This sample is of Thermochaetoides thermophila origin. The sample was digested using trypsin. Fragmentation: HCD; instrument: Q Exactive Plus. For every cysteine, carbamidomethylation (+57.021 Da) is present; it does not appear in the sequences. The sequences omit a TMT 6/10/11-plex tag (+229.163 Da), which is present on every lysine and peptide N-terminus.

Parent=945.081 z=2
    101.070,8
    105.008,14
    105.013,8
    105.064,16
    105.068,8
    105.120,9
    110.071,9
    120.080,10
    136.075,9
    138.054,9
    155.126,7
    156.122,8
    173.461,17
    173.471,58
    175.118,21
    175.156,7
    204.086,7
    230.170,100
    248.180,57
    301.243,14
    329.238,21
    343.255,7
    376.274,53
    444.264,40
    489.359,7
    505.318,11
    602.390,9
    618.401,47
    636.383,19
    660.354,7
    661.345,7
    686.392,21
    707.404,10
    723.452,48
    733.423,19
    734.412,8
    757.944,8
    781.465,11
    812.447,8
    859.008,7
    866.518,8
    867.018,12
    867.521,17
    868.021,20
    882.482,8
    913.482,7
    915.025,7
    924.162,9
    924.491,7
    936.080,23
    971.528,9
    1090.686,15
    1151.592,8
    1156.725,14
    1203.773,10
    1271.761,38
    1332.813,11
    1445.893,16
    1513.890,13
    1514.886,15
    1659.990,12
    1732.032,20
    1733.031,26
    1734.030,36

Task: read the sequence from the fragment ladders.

The precursor is at m/z 945.081, its charge is 2+, and its neutral mass is 1888.147 Da.

We read the y series from the C-terminus, starting from water plus a proton (19.018):
y1 376.274: +357.256 = K(+229.16)
y2 505.318: +129.044 = E
y3 618.401: +113.083 = L/I
y4 733.423: +115.022 = D
y5 1090.686: +357.263 = K(+229.16)
y6 1203.773: +113.087 = L/I
y7 1332.813: +129.040 = E
y8 1445.893: +113.080 = L/I
End of the y ladder to MH+: 443.26 = a gap (could be D + V, after taking off the terminal +229.16, in either order)

From a start of one proton (1.007), the b ions read from the N-terminal end:
b1 329.238: +328.231 = V with the terminal +229.16
b2 444.264: +115.026 = D
b4 686.392: +242.128 = a gap (could be E + L/I, in either order)
b6 1156.725: +470.333 = a gap (could be K(+229.16) + L/I, in either order)
b7 1271.761: +115.036 = D
b9 1513.890: +242.129 = a gap (could be E + L/I, in either order)
How far from the last b ion to MH+ minus water? 357.25 = K(+229.16)

The spectrum matches VDLELKDLEK, whose calculated mass is 1888.149 Da. Note that the steps do not separate L from I.

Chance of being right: 0.99
Peak assignments:
y1	376.274
y2	505.318
y3	618.401
y4	733.423
y5	1090.686
y6	1203.773
y6++	602.390
y7	1332.813
y8	1445.893
y8++	723.452
b1	329.238
b2	444.264
b4	686.392
b6	1156.725
b7	1271.761
b7++	636.383
b9	1513.890
b5-H2O	781.465
a1	301.243
parent-H2O++	936.080
cleaved tag	230.170
b9 M+1	1514.886